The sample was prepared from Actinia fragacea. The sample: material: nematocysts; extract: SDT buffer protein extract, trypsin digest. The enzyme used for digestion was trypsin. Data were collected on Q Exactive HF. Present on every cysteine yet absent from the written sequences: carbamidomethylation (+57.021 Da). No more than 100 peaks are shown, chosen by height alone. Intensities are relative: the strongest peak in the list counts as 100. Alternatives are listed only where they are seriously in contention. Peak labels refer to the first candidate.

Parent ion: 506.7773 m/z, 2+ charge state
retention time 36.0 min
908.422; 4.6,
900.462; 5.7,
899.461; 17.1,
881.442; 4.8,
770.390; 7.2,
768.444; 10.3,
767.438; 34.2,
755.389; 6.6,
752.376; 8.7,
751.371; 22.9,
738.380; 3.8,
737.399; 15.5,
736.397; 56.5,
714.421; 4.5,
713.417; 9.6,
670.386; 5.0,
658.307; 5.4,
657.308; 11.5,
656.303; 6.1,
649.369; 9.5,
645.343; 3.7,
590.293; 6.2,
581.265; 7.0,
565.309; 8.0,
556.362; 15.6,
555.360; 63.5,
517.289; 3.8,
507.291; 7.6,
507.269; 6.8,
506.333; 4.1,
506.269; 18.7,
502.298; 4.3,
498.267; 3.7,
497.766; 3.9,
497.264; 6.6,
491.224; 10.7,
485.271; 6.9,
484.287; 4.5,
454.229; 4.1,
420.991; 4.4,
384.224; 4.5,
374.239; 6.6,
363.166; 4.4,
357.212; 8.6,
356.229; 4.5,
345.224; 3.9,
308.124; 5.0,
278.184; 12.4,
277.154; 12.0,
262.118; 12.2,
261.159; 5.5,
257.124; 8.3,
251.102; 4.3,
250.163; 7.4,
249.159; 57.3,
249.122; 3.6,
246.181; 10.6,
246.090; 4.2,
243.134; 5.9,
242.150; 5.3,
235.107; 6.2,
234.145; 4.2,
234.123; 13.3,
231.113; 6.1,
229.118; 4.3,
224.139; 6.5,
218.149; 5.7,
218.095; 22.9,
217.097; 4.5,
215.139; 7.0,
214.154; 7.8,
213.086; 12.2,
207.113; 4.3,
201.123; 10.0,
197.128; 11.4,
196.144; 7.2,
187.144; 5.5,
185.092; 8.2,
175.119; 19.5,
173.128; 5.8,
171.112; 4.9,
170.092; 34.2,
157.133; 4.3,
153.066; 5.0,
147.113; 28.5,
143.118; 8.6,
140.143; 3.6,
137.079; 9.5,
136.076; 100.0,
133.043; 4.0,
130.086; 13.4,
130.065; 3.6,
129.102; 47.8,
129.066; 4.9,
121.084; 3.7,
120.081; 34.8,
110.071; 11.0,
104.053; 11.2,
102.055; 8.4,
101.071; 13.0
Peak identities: 147.113 y1, 246.181 y2, 374.239 y3, 502.298 y4, 649.369 y5, 736.397 y6, 899.461 y7, 277.154 b2, 129.102 y1-H2O, 130.086 y1-NH3, 356.229 y3-H2O, 357.212 y3-NH3, 484.287 y4-H2O, 485.271 y4-NH3, 881.442 y7-H2O, 249.159 a2, 363.166 internal SFQ, 491.224 internal SFQQ, 101.071 Q immonium, 120.081 F immonium, 136.076 Y immonium, 121.084 F immonium+i, 137.079 Y immonium+i, 250.163 a2+i, 737.399 y6+i, 900.462 y7+i
Rank 1: LYSFQQVK (near certain, 99%)
Modifications: none
Precursor mass error: +1.1 ppm
Intensity explained: 43%
Bonds covered: 7 of 7
Protein match: Long-chain-fatty-acid--CoA ligase (LOC116286490, A0A6P8H8X4)
Location: 636-643
Measured neutral mass: 1011.540 Da